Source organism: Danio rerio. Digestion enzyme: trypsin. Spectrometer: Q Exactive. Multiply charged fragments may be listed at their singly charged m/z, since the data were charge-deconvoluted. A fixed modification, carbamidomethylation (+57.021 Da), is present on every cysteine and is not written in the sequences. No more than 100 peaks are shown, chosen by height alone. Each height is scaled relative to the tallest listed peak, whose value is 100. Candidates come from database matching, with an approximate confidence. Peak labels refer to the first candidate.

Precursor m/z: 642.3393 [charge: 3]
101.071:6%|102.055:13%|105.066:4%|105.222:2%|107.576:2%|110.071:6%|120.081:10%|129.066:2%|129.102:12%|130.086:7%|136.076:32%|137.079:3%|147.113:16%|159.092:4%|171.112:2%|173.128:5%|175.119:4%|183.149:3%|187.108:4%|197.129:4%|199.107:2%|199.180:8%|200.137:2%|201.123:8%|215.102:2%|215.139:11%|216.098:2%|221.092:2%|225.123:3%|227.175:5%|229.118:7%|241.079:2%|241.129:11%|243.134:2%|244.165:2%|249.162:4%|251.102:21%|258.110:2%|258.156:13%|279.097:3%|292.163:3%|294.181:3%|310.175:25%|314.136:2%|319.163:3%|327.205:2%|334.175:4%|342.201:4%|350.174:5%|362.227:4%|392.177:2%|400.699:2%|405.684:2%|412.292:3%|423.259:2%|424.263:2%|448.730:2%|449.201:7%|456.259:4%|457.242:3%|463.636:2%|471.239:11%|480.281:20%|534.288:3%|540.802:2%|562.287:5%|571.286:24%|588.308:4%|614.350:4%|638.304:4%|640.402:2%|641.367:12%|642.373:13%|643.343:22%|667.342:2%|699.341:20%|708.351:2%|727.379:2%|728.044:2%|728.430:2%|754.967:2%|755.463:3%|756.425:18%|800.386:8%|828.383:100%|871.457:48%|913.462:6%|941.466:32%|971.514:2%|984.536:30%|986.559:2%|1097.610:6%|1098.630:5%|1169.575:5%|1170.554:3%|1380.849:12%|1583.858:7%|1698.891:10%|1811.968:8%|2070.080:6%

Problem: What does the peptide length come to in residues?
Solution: It contains 16 residues.

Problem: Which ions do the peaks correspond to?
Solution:
b7+ 828.383
y7+ 871.457
imm Y 136.076
b8+ 941.466
y8+ 984.536
y2+ 310.175
b5+ 571.286
y4+ 480.281
b6+ 699.341
y6+ 756.425
y1+ 147.113
b2+ 258.156
imm E 102.055
y1-H2O+ 129.102
b8++ 471.239
int(EL-CO) 215.139
b2-NH3+ 241.129
int(LD-CO) 201.123
int(LL-CO) 199.180
a7+ 800.386
int(LD) 229.118
y1-NH3+ 130.086
int(DLYG) 449.201
imm Q 101.071
y9+ 1097.610
int(LL) 227.175
b6++ 350.174
b10+ 1169.575
int(LLD) 342.201
int(LYG) 334.175
b4+ 456.259
imm Y isotope 137.079
int(EL-H2O) 225.123
y2-H2O+ 292.163
y9-NH3++ 540.802
int(PTD) 314.136
int(QE) 258.110
int(YG) 221.092
int(EL) 243.134
int(PT) 199.107
int(GL) 171.112
y3+ 423.259

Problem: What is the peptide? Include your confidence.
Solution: TRPTDQELLDLYGLYK
Assignment confidence: 99%
Competing matches: n/a

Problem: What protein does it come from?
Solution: Acbd7 protein (acbd7, Q4V8S5), residues 19 to 34.

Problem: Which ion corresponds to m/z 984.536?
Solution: The signal at m/z 984.536 is annotated y8+: the last 8 residues (LDLYGLYK), charge 1+.

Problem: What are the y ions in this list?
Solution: y1, y2, y3, y4, y6, y7, y8 and y9.